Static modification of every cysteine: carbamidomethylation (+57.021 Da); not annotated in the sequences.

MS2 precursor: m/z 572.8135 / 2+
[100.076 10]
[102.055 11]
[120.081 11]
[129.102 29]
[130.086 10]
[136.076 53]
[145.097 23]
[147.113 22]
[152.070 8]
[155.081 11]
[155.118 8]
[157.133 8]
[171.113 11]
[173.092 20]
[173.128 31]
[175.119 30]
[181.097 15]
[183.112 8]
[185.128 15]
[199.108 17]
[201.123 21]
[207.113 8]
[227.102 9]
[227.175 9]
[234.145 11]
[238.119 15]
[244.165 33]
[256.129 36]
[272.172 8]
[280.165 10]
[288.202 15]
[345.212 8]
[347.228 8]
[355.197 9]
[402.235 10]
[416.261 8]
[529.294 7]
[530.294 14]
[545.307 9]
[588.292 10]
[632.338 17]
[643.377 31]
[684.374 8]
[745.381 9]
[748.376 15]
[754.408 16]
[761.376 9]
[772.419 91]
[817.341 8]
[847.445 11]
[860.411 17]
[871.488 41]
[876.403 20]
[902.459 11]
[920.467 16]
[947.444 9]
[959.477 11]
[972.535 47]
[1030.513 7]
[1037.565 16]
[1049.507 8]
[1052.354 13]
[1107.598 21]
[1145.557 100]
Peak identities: 102.055 immonium E | 129.102 y1-H2O | 130.086 y1-NH3 | 145.097 a2 | 147.113 y1 | 155.081 b2-H2O | 173.092 b2 | 244.165 y2 | 256.129 b3-H2O | 345.212 y3 | 355.197 b4-H2O | 402.235 y4 | 530.294 y5 | 643.377 y6 | 754.408 y7-H2O | 772.419 y7 | 871.488 y8 | 972.535 y9
Leading candidate: ATTVELQGTPK
P(correct): 0.99
Modified residues: none | Formula: C49H85N13O18 | Theoretical neutral mass: 1143.6136 Da | Precursor mass error: -1.0 ppm | Cleavages seen: 9 of 10 | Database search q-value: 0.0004 | Order taken from the database: A1-T2

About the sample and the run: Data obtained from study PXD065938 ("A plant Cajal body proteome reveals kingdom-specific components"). Biological source: Nicotiana benthamiana. Sample details: material: leaf nuclear fractions and isolated Cajal bodies; extract: fluorescence-activated sorted nuclei and particles, crosslink reversed; method: label-free, Orbitrap Exploris 480, top20 HCD; pooled peak list. Digestion enzyme: trypsin. Processing: isotope clusters collapsed and converted to charge 1; other peaks left as measured.